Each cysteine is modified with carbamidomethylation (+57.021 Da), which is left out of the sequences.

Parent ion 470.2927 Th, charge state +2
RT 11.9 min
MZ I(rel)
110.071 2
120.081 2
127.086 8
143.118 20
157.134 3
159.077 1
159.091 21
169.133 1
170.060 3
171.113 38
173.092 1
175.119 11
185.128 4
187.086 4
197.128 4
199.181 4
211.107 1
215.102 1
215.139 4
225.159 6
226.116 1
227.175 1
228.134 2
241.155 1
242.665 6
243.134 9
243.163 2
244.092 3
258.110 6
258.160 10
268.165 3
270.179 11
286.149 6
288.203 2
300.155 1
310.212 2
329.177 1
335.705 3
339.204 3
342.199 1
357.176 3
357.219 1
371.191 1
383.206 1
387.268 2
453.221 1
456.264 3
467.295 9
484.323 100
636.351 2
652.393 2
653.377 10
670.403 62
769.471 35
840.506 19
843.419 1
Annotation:
- 175.119: y1 +R
- 288.203: y2 +L
- 387.268: y3 +V
- 484.323: y4 +P
- 242.665: y4²⁺
- 670.403: y5 +W
- 335.705: y5²⁺
- 769.471: y6 +V
- 840.506: y7 +A
- 171.113: b2 +VA
- 270.179: b3 +V
- 456.264: b4 +W
- 467.295: y4-NH3
- 653.377: y5-NH3
- 143.118: a2
- 169.133: int. PV-CO
- 197.128: int. PV
- 310.212: int. PVL
- 383.206: int. VWP
- 159.091: Imm-W
Proposed peptide: VAVWPVLR
Confidence: 0.99
Calculated mass: 938.5702 Da; Error: +0.7 ppm; Explained intensity: 77%; Cleavages seen: 7 of 7; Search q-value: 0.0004; Neutral mass: 938.571 Da

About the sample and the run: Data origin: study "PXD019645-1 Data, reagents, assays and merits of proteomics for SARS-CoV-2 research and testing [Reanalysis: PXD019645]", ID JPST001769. The proteins were cleaved with trypsin. What were the spectra measured on? Orbitrap Fusion Lumos.